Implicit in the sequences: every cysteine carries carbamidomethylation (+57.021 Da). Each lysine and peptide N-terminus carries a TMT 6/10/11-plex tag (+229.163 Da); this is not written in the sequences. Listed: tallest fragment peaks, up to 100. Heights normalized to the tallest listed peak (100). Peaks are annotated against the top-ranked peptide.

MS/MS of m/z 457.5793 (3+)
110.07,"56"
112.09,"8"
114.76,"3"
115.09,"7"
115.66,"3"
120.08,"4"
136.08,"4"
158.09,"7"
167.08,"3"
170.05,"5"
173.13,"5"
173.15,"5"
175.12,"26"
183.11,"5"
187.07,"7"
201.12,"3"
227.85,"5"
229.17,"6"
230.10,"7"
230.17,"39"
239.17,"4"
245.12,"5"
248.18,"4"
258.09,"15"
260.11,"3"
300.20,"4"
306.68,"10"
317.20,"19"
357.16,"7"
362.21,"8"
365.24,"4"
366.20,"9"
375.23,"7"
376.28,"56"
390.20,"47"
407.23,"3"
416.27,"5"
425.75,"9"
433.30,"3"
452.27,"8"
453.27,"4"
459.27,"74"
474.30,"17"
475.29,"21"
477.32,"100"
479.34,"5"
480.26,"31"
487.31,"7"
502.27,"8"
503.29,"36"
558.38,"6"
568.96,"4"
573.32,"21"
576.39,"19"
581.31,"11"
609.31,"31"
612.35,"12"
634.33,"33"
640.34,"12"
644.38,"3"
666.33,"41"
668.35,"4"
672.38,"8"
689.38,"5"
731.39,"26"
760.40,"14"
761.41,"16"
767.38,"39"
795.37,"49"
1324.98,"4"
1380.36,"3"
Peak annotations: y1 175.12, y3 375.23, y4 474.30, y5 634.33, y6 731.39, y6^2 366.20, b1 390.20, b2 503.29, b3 640.34, y1-17 158.09, y2-17 245.12, a1 362.21, a2 475.29, a3 612.35, internal PCV 357.16, imm H 110.07, imm R-17 112.09, intact tag 230.17
Call: CLHPCVISR - firm, 99%
Chemical formula: C55[13C]4H100N17[15N]O15S2; Precursor error: -0.1 ppm; Matched intensity: 34%; Bond coverage: 7 of 8; Order not shown by the fragments: I7-S8

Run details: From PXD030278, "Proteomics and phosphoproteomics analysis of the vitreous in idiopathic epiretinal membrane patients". Species: Homo sapiens. Experimental condition: material: vitreous humor. Digestion was done with trypsin. The measurements used Orbitrap Exploris 480 as the mass spectrometer and HCD for fragmentation.